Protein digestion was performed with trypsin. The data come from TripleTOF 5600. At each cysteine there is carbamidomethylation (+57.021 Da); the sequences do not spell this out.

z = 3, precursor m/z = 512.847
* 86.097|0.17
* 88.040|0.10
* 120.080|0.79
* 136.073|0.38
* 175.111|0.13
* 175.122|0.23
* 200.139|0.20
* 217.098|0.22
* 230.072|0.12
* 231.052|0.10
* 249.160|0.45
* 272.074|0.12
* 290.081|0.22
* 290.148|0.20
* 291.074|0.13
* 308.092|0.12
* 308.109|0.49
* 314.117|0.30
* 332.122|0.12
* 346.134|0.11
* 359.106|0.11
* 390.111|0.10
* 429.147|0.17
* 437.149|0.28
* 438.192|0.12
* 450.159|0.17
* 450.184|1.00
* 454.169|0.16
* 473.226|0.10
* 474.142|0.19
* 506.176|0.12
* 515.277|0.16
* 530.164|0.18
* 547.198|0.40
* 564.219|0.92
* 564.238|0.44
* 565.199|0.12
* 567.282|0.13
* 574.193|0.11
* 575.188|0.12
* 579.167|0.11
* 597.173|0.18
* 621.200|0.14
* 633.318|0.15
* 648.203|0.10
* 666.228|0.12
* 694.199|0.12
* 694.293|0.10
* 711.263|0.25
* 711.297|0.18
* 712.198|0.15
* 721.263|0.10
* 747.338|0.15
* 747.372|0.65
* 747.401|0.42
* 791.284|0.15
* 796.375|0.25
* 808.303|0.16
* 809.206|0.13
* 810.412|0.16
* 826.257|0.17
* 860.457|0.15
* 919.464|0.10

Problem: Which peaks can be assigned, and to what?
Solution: 175.122 = y_1 +R, 290.148 = y_2 +D, 450.184 = y_3 +C, 564.219 = y_4 +N, 711.297 = y_5 +F, 308.109 = b_2 +FC, 437.149 = b_3 +E, 597.173 = b_4 +C, 712.198 = b_5 +D, 826.257 = b_6 +N, 547.198 = y_4-NH3, 808.303 = y_6-NH3, 579.167 = b_4-H2O, 694.199 = b_5-H2O, 390.111 = int CDN, 88.040 = imm(D), 120.080 = imm(F)

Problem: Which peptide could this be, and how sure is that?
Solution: FCECDNFNCDR (confidence 0.99)

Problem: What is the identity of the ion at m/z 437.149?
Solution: The signal at m/z 437.149 is annotated b_3: the first 3 residues (FCE), charge 1+.

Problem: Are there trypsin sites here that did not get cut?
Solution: No missed cleavages.

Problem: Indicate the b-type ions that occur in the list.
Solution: b2, b3, b4, b5 and b6.